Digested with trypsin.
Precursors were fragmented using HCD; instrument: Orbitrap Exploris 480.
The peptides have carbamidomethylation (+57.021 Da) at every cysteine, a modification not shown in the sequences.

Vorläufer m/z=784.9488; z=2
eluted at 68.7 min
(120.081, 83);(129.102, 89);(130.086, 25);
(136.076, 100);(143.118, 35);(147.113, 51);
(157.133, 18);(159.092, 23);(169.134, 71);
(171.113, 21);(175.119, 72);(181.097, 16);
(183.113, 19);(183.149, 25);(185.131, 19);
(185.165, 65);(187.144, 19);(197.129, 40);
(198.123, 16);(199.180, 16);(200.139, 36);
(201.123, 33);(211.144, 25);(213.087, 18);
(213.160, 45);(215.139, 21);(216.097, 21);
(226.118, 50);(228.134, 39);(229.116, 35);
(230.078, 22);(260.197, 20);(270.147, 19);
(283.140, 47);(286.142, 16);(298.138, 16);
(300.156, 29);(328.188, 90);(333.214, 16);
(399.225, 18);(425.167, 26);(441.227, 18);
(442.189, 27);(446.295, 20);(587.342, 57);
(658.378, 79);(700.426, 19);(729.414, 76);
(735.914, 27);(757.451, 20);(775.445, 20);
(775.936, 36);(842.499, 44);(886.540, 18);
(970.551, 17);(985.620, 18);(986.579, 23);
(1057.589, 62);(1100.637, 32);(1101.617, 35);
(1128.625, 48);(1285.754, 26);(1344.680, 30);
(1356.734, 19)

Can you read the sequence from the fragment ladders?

With a charge of 2+, the precursor at m/z 784.9488 amounts to 1567.883 Da as a neutral molecule.

Beginning at water plus a proton (19.018), read the y ions from the C-terminus:
y1 147.113: +128.095 = K
y3 333.214: +186.101 = a gap, perhaps S + V
y4 446.295: +113.081 = L/I
y6 658.378: +212.083 = a gap, perhaps D + P
y7 729.414: +71.036 = A
y8 842.499: +113.085 = L/I
y9 970.551: +128.052 = Q
y10 1057.589: +87.038 = S
y11 1128.625: +71.036 = A
y13 1356.734: +228.109 = a gap, perhaps D + L/I, or E + V, or M + P
Interval from the last y ion to the full peptide (MH+): 212.16 = a gap, perhaps L/I + V

Starting from a proton (1.007), the b series reads from the N-terminus:
b2 213.160: +212.153 = a gap, perhaps L/I + V
b3 328.188: +115.028 = D

From b 328.188, y 1128.625 and the neutral mass: 113.08 = L/I

Sequence with mass gaps: [212.153 Da]DLASQLA[212.083 Da]L[186.101 Da]K. L is written for L/I.

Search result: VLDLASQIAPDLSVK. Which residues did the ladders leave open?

212.153 Da is VL, whose residues add up to 212.152.
212.083 Da is PD, whose residues add up to 212.080.
186.101 Da is SV, whose residues add up to 186.100.
Calculated mass 1567.882 Da; observed 1567.883 Da.

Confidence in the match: 99%
Assignments: 129.102 -> y1-H2O, 130.086 -> y1-NH3, 147.113 -> y1, 185.165 -> a2, 213.160 -> b2, 300.156 -> internal DLA, 328.188 -> b3, 333.214 -> y3, 446.295 -> y4, 658.378 -> y6, 729.414 -> y7, 775.936 -> p-H2O++, 842.499 -> y8, 970.551 -> y9, 1057.589 -> y10, 1128.625 -> y11, 1356.734 -> y13